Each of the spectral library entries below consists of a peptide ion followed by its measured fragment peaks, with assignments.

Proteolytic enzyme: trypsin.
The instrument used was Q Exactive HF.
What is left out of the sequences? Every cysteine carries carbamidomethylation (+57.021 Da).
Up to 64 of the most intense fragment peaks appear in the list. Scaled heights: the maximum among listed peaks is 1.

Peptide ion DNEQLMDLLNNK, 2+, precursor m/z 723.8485
[102.0551, 0.200] "immonium E"; [104.0531, 0.107] "immonium M"; [110.0714, 0.225]; [120.0808, 0.530]; [129.1022, 0.678] "y1-H2O"
[130.0862, 0.209] "y1-NH3"; [136.0753, 0.735]; [143.1168, 0.083]; [147.1128, 0.345] "y1"; [169.1338, 0.362]
[171.1119, 0.073]; [175.1189, 0.420]; [183.1494, 0.114]; [185.0554, 0.109]; [185.1649, 0.378]
[186.0871, 0.071]; [187.1437, 0.238]; [197.1280, 0.233]; [199.1804, 0.126]; [201.1228, 0.291]
[202.0812, 0.083] "a2"; [211.1436, 0.125]; [211.6921, 0.276]; [212.0661, 0.081] "b2-H2O"; [213.0497, 0.119] "b2-NH3"
[213.1595, 0.082]; [215.1378, 0.128]; [216.0972, 0.074]; [217.1339, 1.000]; [228.1329, 0.080]
[229.1173, 0.082]; [230.0770, 0.460] "b2"; [240.0968, 0.091]; [245.1278, 0.645]; [254.1491, 0.072]
[260.1957, 0.104]; [261.1550, 0.187] "y2"; [284.1229, 0.233]; [310.2128, 0.072]; [316.1644, 0.237]
[358.1341, 0.078]; [359.1184, 0.254] "b3"; [360.1604, 0.150]; [375.2057, 0.366] "y3"; [488.2861, 0.093] "y4"
[601.3625, 0.115] "y5"; [616.3708, 0.080]; [617.8270, 0.093]; [674.3529, 0.086]; [675.3542, 0.117]
[703.4060, 0.309]; [716.3871, 0.111] "y6"; [832.4487, 0.256]; [847.4295, 0.311] "y7"; [857.5158, 0.076]
[919.4791, 0.771]; [960.5162, 0.089] "y8"; [972.5294, 0.239]; [990.5186, 0.961]; [1007.4814, 0.240]
[1071.6005, 0.086]; [1137.5813, 0.575]; [1203.6045, 0.095]; [1234.6418, 0.411]
Chance of being right: 0.99

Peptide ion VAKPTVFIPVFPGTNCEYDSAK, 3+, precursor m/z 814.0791
[169.1335, 0.469]; [171.1119, 0.071] "b2"; [175.1186, 0.113]; [197.1274, 0.385]; [199.1070, 0.088]
[200.1379, 0.060] "y2-H2O"; [201.1233, 0.111] "y2-NH3"; [203.0843, 0.354]; [210.7317, 0.176]; [210.7566, 0.284]
[218.1502, 0.070] "y2"; [228.1335, 0.129]; [231.1127, 0.217]; [248.1393, 0.076]; [258.6428, 0.060]
[260.1953, 0.224]; [276.1327, 0.069]; [279.0820, 0.340]; [294.1799, 0.107]; [298.1732, 0.067] "PTV internal"
[299.1703, 0.210]; [305.1823, 0.081] "y3"; [310.2107, 0.094] "IPV internal"; [327.2386, 0.067]; [344.1966, 0.076] "PVF internal"
[355.0704, 0.126]; [355.2322, 0.060]; [373.1486, 0.211]; [410.1219, 0.287]; [445.2443, 0.128] "PTVF internal"
[446.2537, 0.068] "PTVF internal isotope"; [456.3158, 0.586]; [520.2880, 0.091]; [583.2700, 0.069] "y5"; [596.3721, 0.079] "b6"
[612.2508, 0.095] "y11-H2O++"; [621.2592, 0.522] "y11++"; [694.7900, 0.073] "y12++"; [712.3031, 0.075] "y6"; [743.4405, 0.264] "b7"
[767.4432, 0.087]; [833.4109, 0.060]; [856.5325, 0.413] "b8"; [872.3492, 0.096] "y7"; [916.4881, 1.000]
[986.3777, 0.066] "y8"; [1009.5555, 0.080]; [1041.5760, 0.126]; [1042.5675, 0.340]; [1048.4905, 0.083]
[1052.6504, 0.083] "b10"; [1074.5812, 0.063]; [1087.4464, 0.073] "y9"; [1107.5426, 0.066]; [1118.5389, 0.229]
[1144.4518, 0.218] "y10"; [1161.5845, 0.077]; [1219.5864, 0.378]; [1229.6104, 0.081]; [1241.5090, 0.691] "y11"
[1274.6764, 0.089]; [1350.6259, 0.268]; [1481.6866, 0.060]; [1617.9702, 0.061]
Chance of being right: 0.99

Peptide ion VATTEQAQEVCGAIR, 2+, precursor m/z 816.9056
[129.1020, 0.081]; [130.0861, 0.052]; [136.0758, 0.147]; [143.1177, 0.211] "a2"; [171.1129, 0.365] "b2"
[175.1196, 0.364] "y1"; [185.0917, 0.242] "TT-H2O internal"; [197.1276, 0.054]; [200.1025, 0.044] "QA internal"; [203.1022, 0.081] "TT internal"
[211.4175, 0.069]; [211.4416, 0.146]; [215.1385, 0.062]; [225.0405, 0.045]; [227.1384, 0.043]
[228.1333, 0.044]; [231.0962, 0.056] "TE internal"; [238.1162, 0.049]; [239.0931, 0.048]; [240.0969, 0.058] "EQ-H2O internal"
[242.1499, 0.048] "GAI internal"; [254.1485, 0.143] "b3-H2O"; [256.1292, 0.066]; [258.1078, 0.059] "EQ internal"; [262.1515, 0.043]
[268.1640, 0.044]; [272.1589, 0.078] "b3"; [285.0092, 0.066]; [288.2012, 0.160] "y2"; [299.0606, 0.170]
[299.1682, 0.060]; [311.1335, 0.067] "EQA-H2O internal"; [314.1335, 0.081]; [327.2015, 0.066]; [329.1430, 0.043] "EQA internal"
[344.9734, 0.046]; [355.0673, 0.151]; [355.1964, 0.155] "b4-H2O"; [359.0237, 0.063]; [359.1566, 0.065] "TEQ internal"
[367.1605, 0.045]; [416.2611, 0.185] "y4"; [484.2439, 0.054] "b5-H2O"; [495.2151, 0.043]; [576.2908, 0.419] "y5"
[584.2539, 0.044]; [612.2824, 0.042]; [675.3604, 0.500] "y6"; [786.3956, 0.056] "y7-H2O"; [804.4048, 0.535] "y7"
[805.3945, 0.078] "y7 isotope"; [915.4361, 0.149] "y8-NH3"; [932.4607, 0.623] "y8"; [945.5076, 0.044]; [1003.4973, 1.000] "y9"
[1046.5668, 0.061]; [1113.5359, 0.051] "y10-H2O"; [1114.5256, 0.172] "y10-NH3"; [1131.5507, 0.543] "y10"; [1242.5562, 0.045]
[1260.6057, 0.344] "y11"; [1261.5862, 0.072]; [1361.6437, 0.164] "y12"; [1462.6927, 0.054] "y13"
Chance of being right: 0.99

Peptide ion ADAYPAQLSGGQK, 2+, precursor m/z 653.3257
[101.0712, 0.064] "immonium Q"; [102.0554, 0.046]; [110.0712, 0.038]; [118.9864, 0.028]; [129.1021, 0.211] "y1-H2O"
[130.0864, 0.103] "y1-NH3"; [136.0756, 0.903] "immonium Y"; [141.0661, 0.037]; [141.1019, 0.065] "PA-CO internal"; [147.1130, 0.178] "y1"
[159.0769, 0.050] "a2"; [169.0965, 0.106] "PA internal"; [171.1481, 0.032]; [173.0917, 0.039]; [175.1196, 0.046]
[183.1135, 0.035] "LS-H2O internal"; [186.0887, 0.042] "GQ internal"; [187.0710, 0.395] "b2"; [187.4224, 0.030]; [188.4593, 0.027]
[200.1391, 0.319]; [201.0867, 0.029]; [201.1212, 0.036] "LS internal"; [207.1133, 0.209]; [210.8033, 0.075]
[210.8278, 0.154]; [228.1333, 0.108]; [230.1131, 0.127] "a3"; [243.1344, 0.032]; [246.9837, 0.026]
[258.0774, 0.026]; [258.1083, 0.771] "b3"; [297.1558, 0.262] "PAQ internal"; [330.1354, 0.033] "SGGQ internal"; [332.1944, 0.035] "y3"
[375.1640, 0.119]; [376.1506, 0.050]; [389.2126, 0.160] "y4"; [393.1768, 0.111]; [410.2400, 0.047] "PAQL internal"
[443.2416, 0.238] "y9++"; [476.2454, 0.242] "y5"; [537.1681, 0.190]; [538.1628, 0.042]; [555.1732, 0.304]
[573.1846, 0.413]; [573.2625, 0.028]; [589.3333, 0.218] "y6"; [590.3273, 0.034] "y6 isotope"; [611.3106, 0.032]
[635.2935, 0.031]; [700.3570, 0.116] "y7-NH3"; [717.3861, 0.155] "y7"; [739.3723, 0.038]; [762.3657, 0.035]
[788.4255, 0.207] "y8"; [867.4591, 0.027] "y9-H2O"; [868.4536, 0.043] "y9-NH3"; [885.4780, 1.000] "y9"; [885.6724, 0.043]
[1090.4661, 0.031]; [1332.3513, 0.029]
Chance of being right: 0.99

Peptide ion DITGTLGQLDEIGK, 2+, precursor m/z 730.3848
[101.0709, 0.039] "immonium Q"; [102.0555, 0.148] "immonium E"; [110.0720, 0.039]; [120.0808, 0.320]; [129.1023, 0.212] "y1-H2O"
[130.0863, 0.111] "y1-NH3"; [136.0755, 0.314]; [141.1022, 0.034]; [143.1174, 0.046] "LG-CO internal"; [147.1127, 0.133] "y1"
[159.0762, 0.107] "TG internal"; [169.0978, 0.039]; [171.1122, 0.059] "LG internal"; [173.0918, 0.044]; [173.1288, 0.040]
[175.1189, 0.201]; [183.1134, 0.044]; [183.1485, 0.145]; [185.1647, 0.060]; [186.1240, 0.049] "y2-H2O"
[187.1438, 0.145] "IT-CO internal"; [197.1287, 0.112] "IT-H2O internal"; [201.1232, 1.000] "a2"; [204.1345, 0.258] "y2"; [211.1438, 0.048]
[214.1190, 0.044]; [215.1386, 0.230] "IT internal"; [217.0811, 0.035] "DE-CO internal"; [226.1181, 0.039]; [229.1178, 0.289] "b2"
[242.1132, 0.140] "TGT-H2O internal"; [243.1347, 0.045] "EI internal"; [244.0943, 0.034]; [245.0754, 0.042] "DE internal"; [249.1218, 0.055]
[254.1484, 0.041]; [260.1249, 0.060] "TGT internal"; [260.1960, 0.037]; [277.1172, 0.065]; [284.1590, 0.035]
[300.1546, 0.037] "EIG internal"; [303.1105, 0.058]; [312.1551, 0.054] "b3-H2O"; [317.2173, 0.114] "y3"; [327.2047, 0.038]
[330.1662, 0.063] "b3"; [355.1945, 0.036]; [369.1766, 0.046] "b4-H2O"; [446.2572, 0.110] "y4"; [460.2203, 0.051]
[470.2251, 0.060] "b5-H2O"; [561.2849, 0.137] "y5"; [585.3029, 0.131]; [656.3245, 0.042]; [674.3644, 0.116] "y6"
[802.4237, 0.043] "y7"; [819.3668, 0.064]; [859.4558, 0.448] "y8"; [932.4486, 0.035]; [972.5324, 0.136] "y9"
[1029.4993, 0.045]; [1055.5680, 0.049] "y10-H2O"; [1130.6045, 0.054] "y11"; [1231.6416, 0.061] "y12"
Chance of being right: 0.99

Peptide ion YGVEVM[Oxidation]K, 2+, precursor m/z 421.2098
[69.0706, 0.014]; [70.0658, 0.222]; [72.0814, 0.331] "immonium V"; [74.0607, 0.018]; [84.0450, 0.037] "immonium E-H2O"
[84.0813, 0.190] "immonium K-NH3"; [86.0970, 0.425]; [87.0558, 0.029]; [91.0547, 0.019]; [101.0711, 0.020]
[102.0552, 0.107] "immonium E"; [110.0714, 0.053]; [115.0865, 0.039]; [119.0491, 0.054]; [120.0810, 0.129]
[129.0661, 0.042]; [129.1022, 0.344] "y1-H2O"; [130.0859, 0.073] "y1-NH3"; [133.0430, 0.077]; [136.0756, 1.000] "immonium Y"
[147.0438, 0.054]; [147.1129, 0.122] "y1"; [148.0753, 0.038]; [157.0970, 0.043]; [158.0917, 0.030]
[169.1336, 0.017]; [175.1187, 0.083]; [187.0713, 0.013]; [189.1017, 0.013]; [193.0968, 0.056] "a2"
[201.1230, 0.031]; [204.1344, 0.057]; [211.1426, 0.014]; [211.5274, 0.055]; [221.0914, 0.087] "b2"
[229.1185, 0.054]; [230.1490, 0.058] "y2-CH4SO"; [235.0892, 0.012]; [246.1812, 0.017]; [247.1096, 0.014]
[263.0829, 0.014]; [280.1116, 0.111]; [282.1043, 0.015]; [286.1394, 0.060] "GVE internal"; [294.1474, 0.105] "y2"
[304.1608, 0.037]; [318.1764, 0.037]; [329.2165, 0.032] "y3-CH4SO"; [340.1857, 0.033]; [350.2051, 0.031]
[357.2156, 0.034]; [385.2079, 0.041] "GVEV internal"; [393.2151, 0.061] "y3"; [419.2243, 0.058]; [433.2010, 0.033]
[440.2483, 0.034]; [458.2586, 0.046] "y4-CH4SO"; [522.2552, 0.037] "y4"; [532.3071, 0.017]; [533.3107, 0.042]
[557.3257, 0.032] "y5-CH4SO"; [585.3559, 0.049]; [614.3521, 0.121] "y6-CH4SO"; [678.3505, 0.068] "y6"
Chance of being right: 0.99